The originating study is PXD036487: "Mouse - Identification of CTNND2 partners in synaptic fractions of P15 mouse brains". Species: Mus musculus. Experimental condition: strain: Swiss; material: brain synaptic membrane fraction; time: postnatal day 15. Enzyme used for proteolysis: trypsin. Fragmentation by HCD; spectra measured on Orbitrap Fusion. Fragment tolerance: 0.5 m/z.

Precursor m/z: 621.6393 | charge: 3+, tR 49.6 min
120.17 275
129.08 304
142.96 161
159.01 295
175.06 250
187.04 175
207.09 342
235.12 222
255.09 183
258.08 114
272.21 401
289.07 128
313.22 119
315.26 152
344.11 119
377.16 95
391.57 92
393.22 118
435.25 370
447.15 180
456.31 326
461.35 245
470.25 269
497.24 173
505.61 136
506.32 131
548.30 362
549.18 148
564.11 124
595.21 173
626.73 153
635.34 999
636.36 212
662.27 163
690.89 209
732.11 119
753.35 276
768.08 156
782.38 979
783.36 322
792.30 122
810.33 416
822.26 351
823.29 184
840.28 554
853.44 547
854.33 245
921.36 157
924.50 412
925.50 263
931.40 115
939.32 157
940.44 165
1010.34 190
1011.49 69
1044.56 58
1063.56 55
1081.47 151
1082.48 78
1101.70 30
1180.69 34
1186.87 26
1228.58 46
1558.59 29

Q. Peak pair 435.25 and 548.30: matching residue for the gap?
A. The gap comes to 113.05. The residue that fits is leucine or isoleucine (L/I), residue mass 113.08.

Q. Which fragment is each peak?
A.
ion	m/z
Imm-F	120.17
b2	159.01
y1	175.06
y2-NH3	255.09
y2	272.21
b8++	377.16
b4	393.22
y3	435.25
b10-H2O++	461.35
b10++	470.25
b11++	505.61
y4	548.30
y5	635.34
y5 iso1	636.36
b8	753.35
y6	782.38
y6 iso1	783.36
b9	840.28
y7	853.44
y7 iso1	854.33
b10-H2O	921.36
y8	924.50
y8 iso1	925.50
b10	939.32
b11	1010.34
b11 iso1	1011.49
b12-H2O	1063.56
b12	1081.47
b12 iso1	1082.48
b13	1228.58

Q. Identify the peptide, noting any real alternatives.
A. ASPHSSGESVAAFSLYPR
Reliability: 99%

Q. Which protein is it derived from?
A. Potassium/sodium hyperpolarization-activated cyclic nucleotide-gated channel 4 (Hcn4, O70507), residues 1104 to 1121.

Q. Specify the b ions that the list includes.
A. b2, b4, b8, b9, b10, b11, b12 and b13.

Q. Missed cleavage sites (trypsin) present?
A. There are none.

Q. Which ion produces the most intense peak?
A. The ion at m/z 635.34 is y5, corresponding to the last 5 residues (SLYPR), charge 1+.